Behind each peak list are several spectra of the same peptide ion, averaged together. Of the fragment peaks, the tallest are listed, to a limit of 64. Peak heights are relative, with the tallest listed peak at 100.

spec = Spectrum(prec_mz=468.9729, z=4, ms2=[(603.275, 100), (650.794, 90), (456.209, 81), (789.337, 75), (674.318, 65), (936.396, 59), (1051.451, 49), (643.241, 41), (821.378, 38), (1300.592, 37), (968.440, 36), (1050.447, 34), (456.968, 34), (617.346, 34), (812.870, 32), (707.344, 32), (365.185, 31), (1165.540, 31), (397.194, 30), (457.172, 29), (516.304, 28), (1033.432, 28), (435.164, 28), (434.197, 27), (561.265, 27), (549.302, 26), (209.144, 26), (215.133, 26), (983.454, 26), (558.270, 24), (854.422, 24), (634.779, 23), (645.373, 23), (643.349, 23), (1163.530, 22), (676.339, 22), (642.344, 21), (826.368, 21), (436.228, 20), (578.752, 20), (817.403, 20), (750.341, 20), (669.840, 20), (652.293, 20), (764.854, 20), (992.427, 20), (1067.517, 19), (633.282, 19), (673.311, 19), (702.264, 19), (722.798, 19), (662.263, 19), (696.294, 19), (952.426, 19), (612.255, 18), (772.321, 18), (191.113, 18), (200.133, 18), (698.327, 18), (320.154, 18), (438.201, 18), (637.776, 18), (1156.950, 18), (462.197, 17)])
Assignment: MVNN[+0.9840]IHLNFDAFHGDK
Confidence in the match: 0.60
Alternative assignments: MVN[+0.9840]NIHLNFDAFHGDK (prob. 0.35)
Localization is not certain.
Ions assigned, assuming the first:
y5 603.275
y11++ 650.794
y4 456.209
y7 789.337
y6 674.318
y8 936.396
y11 1300.592
y9 1050.447
y14-H2O++ 812.870
y12++ 707.344
int HLN 365.185
int FHGD 457.172
y9-NH3 1033.432
y11+++ 434.197
y10 1163.530
y13++ 764.854
y7-NH3 772.321
y12-H2O++ 698.327
y4-H2O 438.201

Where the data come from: Organism(s): Zea mays. Note that fragmentation was by CID.